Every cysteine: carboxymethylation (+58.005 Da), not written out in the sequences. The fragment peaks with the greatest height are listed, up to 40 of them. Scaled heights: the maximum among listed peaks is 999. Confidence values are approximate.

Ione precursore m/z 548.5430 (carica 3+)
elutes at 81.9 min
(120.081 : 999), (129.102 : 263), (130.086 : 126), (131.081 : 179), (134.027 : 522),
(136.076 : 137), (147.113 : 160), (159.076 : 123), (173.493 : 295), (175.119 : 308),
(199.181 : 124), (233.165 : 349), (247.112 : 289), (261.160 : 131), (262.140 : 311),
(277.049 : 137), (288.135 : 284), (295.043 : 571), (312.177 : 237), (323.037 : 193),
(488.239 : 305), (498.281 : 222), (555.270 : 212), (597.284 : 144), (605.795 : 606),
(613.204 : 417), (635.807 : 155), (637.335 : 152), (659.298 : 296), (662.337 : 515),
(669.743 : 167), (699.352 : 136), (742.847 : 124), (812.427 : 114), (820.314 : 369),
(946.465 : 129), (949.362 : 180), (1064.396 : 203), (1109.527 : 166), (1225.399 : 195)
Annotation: 120.08 F immonium; 131.08 a2; 159.08 b2; 175.12 y1; 288.14 b3-H2O; 312.18 y2; 498.28 y4; 613.20 y9(2+); 659.30 y5; 669.74 y10(2+); 820.31 y6; 949.36 y7; 1064.40 y8; 1225.40 y9
Leading candidate: GTFLCDECCSVHR (high, 99%)
Mods: only the fixed ones
Mass error: +0.6 ppm
Share of listed intensity explained: 40%
Bonds covered: 10 of 12
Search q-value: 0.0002

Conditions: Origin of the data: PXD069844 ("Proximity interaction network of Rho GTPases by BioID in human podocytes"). Organism of origin: Homo sapiens. The sample: material: immortalized podocytes, streptavidin pulldown; treatment: BioID bait Rac1; genotype: nucleotide-free mutant. Digestion protease: trypsin. Data were collected on Orbitrap Fusion.